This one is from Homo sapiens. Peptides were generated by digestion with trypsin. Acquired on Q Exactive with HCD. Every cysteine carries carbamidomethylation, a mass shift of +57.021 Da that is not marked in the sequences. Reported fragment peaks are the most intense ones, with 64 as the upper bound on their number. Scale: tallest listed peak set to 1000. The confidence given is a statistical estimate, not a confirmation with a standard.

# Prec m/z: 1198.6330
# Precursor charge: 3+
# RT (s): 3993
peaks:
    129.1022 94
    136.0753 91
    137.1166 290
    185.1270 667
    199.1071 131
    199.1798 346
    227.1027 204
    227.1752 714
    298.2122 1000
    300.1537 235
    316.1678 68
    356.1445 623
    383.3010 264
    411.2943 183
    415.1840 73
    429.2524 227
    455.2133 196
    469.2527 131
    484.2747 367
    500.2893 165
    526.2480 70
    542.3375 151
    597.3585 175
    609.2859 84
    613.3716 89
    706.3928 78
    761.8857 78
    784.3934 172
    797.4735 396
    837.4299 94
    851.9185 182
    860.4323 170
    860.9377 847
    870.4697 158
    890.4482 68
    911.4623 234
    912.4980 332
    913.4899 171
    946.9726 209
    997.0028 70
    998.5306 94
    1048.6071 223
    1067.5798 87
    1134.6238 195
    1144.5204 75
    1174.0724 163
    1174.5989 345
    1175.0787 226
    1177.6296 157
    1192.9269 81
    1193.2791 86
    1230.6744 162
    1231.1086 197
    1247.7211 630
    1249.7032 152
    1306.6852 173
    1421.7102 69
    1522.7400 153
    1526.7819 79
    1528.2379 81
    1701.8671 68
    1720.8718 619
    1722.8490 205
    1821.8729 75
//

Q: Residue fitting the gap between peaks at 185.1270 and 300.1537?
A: Spacing 115.0267 -> aspartate (D), residue mass 115.0269.

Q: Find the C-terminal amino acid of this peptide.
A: The residue is arginine (R).

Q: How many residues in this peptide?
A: The peptide is 32 residues long.

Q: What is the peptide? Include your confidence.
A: {"LLALMAQEQK(+8)LPEEVATPTTDEEK(+8)DSLIAIDR(+10)": 0.99}

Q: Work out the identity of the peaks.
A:
185.13,y1
300.15,y2
484.27,y4
597.36,y5
797.47,y7
912.50,y8
1048.61,y9
1306.69,y11
1421.71,y12
761.89,y13(2+)
1720.87,y15
860.94,y15(2+)
911.46,y16(2+)
946.97,y17(2+)
1174.07,y21(2+)
1526.78,y27(2+)
227.18,b2
298.21,b3
411.29,b4
542.34,b5
613.37,b6
870.47,b8
998.53,b9
1134.62,b10
1247.72,b11
199.18,a2
383.30,a4
199.11,int(TP)
227.10,int(PE)
316.17,int(ALM)
356.14,int(PEE)
415.18,int(PTTD)
429.25,int(LALM)
455.21,int(PEEV)
526.25,int(PEEVA)

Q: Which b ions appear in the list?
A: b2, b3, b4, b5, b6, b8, b9, b10 and b11.

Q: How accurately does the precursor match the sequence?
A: m/z (calc) = 1198.6325; error = +0.4 ppm.

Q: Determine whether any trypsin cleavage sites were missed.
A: No missed cleavages.

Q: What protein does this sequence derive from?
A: DNA-directed RNA polymerase I subunit RPA1 (POLR1A, O95602), residues 341 to 372.